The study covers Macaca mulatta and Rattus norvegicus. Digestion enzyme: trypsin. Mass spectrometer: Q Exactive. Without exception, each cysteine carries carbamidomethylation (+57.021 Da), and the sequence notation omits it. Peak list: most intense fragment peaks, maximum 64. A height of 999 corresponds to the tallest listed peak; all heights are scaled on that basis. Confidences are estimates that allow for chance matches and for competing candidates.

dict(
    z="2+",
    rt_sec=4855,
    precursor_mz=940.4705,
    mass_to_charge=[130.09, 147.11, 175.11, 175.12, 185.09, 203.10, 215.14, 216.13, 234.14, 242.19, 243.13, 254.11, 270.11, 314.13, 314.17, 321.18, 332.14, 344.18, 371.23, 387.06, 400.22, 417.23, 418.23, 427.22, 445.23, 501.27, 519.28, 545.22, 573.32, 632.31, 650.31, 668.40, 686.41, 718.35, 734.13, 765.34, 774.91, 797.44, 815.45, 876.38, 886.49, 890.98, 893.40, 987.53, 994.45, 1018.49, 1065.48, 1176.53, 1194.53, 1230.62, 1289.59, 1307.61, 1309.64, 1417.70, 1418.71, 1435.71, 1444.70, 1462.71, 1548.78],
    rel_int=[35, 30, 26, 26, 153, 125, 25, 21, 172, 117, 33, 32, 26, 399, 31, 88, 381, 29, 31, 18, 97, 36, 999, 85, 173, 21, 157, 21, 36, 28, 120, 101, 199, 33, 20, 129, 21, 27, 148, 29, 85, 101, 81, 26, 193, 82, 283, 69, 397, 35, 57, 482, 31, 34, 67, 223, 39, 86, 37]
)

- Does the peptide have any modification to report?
  None to report.

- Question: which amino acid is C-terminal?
  Lysine (K).

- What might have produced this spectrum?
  {"TTELKLEATQDMTPSSK": "99%"}

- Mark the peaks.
  130.09: y1-NH3 | 147.11: y1 | 175.11: a2 | 185.09: b2-H2O | 203.10: b2 | 215.14: EL-CO internal | 216.13: y2-H2O | 234.14: y2 | 242.19: LK internal | 243.13: EL internal | 314.13: b3-H2O | 314.17: LEA internal | 321.18: y3 | 332.14: b3 | 344.18: TEL internal | 371.23: ELK internal | 400.22: y4-H2O | 417.23: a4 | 418.23: y4 | 427.22: b4-H2O | 445.23: b4 | 501.27: y5-H2O | 519.28: y5 | 573.32: b5 | 632.31: y6-H2O | 650.31: y6 | 668.40: b6-H2O | 686.41: b6 | 718.35: y13++ | 765.34: y7 | 774.91: y14++ | 797.44: b7-H2O | 815.45: b7 | 876.38: y8-NH3 | 886.49: b8 | 893.40: y8 | 987.53: b9 | 994.45: y9 | 1065.48: y10 | 1194.53: y11 | 1230.62: b11 | 1289.59: y12-H2O | 1307.61: y12 | 1417.70: y13-H2O | 1435.71: y13 | 1444.70: b13-H2O | 1462.71: b13 | 1548.78: y14